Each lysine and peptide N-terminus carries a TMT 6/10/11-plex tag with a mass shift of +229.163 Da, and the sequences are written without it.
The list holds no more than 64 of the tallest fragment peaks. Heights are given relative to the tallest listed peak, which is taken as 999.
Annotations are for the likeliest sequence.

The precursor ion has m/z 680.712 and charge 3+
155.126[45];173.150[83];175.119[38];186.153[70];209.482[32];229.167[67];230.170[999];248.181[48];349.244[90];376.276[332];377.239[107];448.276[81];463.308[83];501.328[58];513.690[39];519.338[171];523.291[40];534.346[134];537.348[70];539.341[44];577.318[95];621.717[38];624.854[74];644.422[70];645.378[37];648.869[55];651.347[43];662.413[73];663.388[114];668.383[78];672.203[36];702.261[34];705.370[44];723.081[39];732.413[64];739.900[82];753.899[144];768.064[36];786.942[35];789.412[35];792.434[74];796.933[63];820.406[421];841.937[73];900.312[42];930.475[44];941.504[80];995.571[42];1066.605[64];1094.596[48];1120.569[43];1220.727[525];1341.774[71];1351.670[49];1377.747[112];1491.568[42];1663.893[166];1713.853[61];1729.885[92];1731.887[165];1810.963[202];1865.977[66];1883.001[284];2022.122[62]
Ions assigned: {"whole tag": 230.170, "a1": 349.244, "y1": 376.276, "b1": 377.239, "b2": 448.276, "y2": 463.308, "y3": 534.346, "b3": 577.318, "b7 2+": 624.854, "y4-H2O": 645.378, "y4": 663.388, "y8 2+": 668.383, "y9 2+": 732.413, "b9 2+": 753.899, "b10 2+": 789.412, "y5": 792.434, "y10 2+": 796.933, "b5": 820.406, "y7": 1220.727, "b8": 1377.747, "y11": 1663.893}
Top candidate: FAEQDAKEEASK (confidence 0.99)
PTMs: only the fixed ones; Theoretical neutral mass: 2039.1144 Da; Intensity explained: 57%; Bonds covered: 10 of 11; Protein match: peptidylprolyl isomerase (FKBP5, A0A8C0NCY0); Location: 416-427; Residues whose order the peaks leave open: A6-K7

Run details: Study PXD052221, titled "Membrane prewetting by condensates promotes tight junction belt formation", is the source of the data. This sample is of Canis lupus familiaris origin. Proteolysis was carried out with trypsin. Measured on Orbitrap Fusion Lumos.